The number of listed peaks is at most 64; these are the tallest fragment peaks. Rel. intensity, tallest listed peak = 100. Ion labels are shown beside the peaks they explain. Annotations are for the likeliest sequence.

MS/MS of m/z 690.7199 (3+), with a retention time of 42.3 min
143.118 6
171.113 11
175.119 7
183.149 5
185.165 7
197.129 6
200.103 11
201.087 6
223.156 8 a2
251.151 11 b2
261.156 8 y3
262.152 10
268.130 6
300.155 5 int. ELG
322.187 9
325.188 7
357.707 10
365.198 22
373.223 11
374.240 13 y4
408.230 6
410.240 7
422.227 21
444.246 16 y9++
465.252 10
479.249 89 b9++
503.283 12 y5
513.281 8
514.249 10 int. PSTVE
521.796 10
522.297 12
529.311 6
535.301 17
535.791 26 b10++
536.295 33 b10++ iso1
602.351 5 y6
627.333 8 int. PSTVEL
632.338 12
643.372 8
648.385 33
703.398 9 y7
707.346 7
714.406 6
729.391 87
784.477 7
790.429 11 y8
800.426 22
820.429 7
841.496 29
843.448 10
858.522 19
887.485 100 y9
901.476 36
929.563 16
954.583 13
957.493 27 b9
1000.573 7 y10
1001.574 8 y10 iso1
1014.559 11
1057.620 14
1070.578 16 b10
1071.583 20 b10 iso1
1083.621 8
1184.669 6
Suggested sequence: HILRAAADSLIPSTVELGGK and a sodium ion in place of a proton (+21.982 Da), position not fixed by the fragments
How sure: 90%
Neutral mass: 2069.138 Da

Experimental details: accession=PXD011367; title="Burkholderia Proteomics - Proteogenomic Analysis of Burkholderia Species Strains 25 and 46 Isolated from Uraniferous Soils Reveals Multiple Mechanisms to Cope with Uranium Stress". Taxonomy: Burkholderia sp. H5.7(2011). Experimental condition: strain: SRS-46; genome: SAMN08567954; material: cells; treatment: untreated (no uranium); dose: 0 µM uranium; time: 1 day; medium: 4 M medium with 0.04% yeast extract. The peptides come from proteins digested with trypsin. Measurements were performed with Q Exactive as the instrument.